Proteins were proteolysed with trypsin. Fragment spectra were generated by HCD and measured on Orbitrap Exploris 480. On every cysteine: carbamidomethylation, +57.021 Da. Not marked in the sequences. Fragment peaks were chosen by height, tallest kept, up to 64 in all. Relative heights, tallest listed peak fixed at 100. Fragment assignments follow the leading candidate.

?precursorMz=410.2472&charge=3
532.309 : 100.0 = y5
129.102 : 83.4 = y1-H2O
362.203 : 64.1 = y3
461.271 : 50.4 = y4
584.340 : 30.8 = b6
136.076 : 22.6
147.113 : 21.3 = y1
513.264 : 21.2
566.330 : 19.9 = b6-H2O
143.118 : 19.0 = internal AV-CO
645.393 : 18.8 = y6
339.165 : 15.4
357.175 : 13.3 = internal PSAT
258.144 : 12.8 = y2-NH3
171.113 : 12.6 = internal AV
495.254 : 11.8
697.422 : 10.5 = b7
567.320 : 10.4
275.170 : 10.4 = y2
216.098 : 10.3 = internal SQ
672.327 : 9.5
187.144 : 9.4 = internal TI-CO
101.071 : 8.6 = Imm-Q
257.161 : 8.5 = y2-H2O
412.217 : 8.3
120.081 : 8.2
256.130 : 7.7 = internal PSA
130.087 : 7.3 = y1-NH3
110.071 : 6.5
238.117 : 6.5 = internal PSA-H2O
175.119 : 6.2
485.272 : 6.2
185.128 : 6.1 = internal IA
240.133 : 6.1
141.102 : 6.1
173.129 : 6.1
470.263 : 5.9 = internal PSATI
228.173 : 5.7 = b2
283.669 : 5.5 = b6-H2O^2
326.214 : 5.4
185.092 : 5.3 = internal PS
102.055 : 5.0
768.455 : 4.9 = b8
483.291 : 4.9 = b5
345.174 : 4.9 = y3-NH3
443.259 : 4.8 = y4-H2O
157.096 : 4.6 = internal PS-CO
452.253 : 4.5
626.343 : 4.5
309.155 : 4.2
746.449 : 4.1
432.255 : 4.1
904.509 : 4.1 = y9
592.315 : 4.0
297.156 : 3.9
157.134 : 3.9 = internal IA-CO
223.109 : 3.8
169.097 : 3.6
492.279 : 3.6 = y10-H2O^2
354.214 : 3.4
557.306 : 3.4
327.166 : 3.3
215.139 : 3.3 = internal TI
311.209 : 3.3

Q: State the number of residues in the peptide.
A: A total of 12 residues.

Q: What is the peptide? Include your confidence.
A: VKPSATIAVSQK - 99%